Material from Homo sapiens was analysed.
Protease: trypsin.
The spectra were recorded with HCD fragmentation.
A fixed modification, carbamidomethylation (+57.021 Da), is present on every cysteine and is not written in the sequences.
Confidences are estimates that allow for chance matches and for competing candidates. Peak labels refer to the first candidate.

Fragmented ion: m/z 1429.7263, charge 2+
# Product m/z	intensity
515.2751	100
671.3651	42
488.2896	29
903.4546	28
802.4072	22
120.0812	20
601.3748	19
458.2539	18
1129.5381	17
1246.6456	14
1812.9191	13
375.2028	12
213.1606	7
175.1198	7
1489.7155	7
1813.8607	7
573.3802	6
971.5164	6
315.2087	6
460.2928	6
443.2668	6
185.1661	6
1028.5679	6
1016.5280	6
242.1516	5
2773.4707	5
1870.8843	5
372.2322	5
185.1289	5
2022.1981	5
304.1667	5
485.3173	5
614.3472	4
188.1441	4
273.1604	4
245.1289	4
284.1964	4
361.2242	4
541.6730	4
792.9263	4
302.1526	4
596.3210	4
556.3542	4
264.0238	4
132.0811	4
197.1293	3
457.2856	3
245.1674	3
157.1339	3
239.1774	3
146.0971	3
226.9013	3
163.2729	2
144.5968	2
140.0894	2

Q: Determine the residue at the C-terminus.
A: Residue: arginine (R).

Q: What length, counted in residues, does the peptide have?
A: It has 27 residues.

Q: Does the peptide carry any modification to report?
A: No, nothing to report.

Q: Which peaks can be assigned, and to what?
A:
175.1198: y1
458.2539: y3
515.2751: y4
614.3472: y5
671.3651: y6
802.4072: y7
903.4546: y8
1016.5280: y9
1489.7155: y13
1129.5381: y21++
213.1606: b2
284.1964: b3
601.3748: b6
1028.5679: b11-H2O
185.1661: a2
573.3802: a6
157.1339: internal-LA-CO
185.1289: internal-LA
242.1516: internal-ALG
245.1289: internal-FP
302.1526: internal-GFP
120.0812: immonium F

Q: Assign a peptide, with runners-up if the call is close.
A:
* VLALGFPFGSGPPEGWTELTMGVGPWR	0.99

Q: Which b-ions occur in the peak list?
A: b2, b3 and b6.